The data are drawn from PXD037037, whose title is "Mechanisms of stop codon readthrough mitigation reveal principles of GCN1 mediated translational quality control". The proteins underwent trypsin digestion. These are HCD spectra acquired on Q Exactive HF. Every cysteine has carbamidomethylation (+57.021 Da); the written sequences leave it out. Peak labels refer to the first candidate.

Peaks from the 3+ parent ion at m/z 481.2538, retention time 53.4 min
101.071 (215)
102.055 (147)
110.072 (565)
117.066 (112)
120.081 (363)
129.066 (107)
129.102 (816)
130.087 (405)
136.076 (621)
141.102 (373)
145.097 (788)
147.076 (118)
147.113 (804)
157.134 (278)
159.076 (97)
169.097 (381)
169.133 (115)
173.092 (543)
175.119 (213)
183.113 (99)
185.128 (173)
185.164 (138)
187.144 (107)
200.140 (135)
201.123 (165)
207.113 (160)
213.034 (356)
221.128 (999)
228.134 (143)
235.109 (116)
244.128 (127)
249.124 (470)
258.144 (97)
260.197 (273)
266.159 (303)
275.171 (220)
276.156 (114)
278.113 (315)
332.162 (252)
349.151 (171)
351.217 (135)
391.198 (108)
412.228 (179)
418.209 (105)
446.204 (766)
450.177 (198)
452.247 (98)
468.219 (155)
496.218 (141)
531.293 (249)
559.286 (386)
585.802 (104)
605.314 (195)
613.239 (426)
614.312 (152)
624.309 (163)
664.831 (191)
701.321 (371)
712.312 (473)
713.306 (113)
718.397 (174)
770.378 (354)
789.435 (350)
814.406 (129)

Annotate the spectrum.
147.076,y1
275.171,y2
412.228,y3
770.378,y6
169.097,b2
332.162,b3
446.204,b4
559.286,b5
129.066,y1-18
258.144,y2-17
141.102,a2
418.209,a4
531.293,a5
349.151,AYN internal
391.198,YNI internal
496.218,TEQH internal
101.071,immonium Q
102.055,immonium E
110.072,immonium H
136.076,immonium Y

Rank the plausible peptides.
#1 PAYNIITEQHKQ (0.99)

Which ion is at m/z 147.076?
For m/z 147.076, the assignment is y1: the last residue (Q), charge 1+.

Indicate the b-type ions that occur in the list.
b2, b3, b4 and b5.

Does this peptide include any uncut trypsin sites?
Number missed: 1, directly after K11.

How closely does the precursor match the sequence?
Expected m/z 481.2527; deviation +2.4 ppm.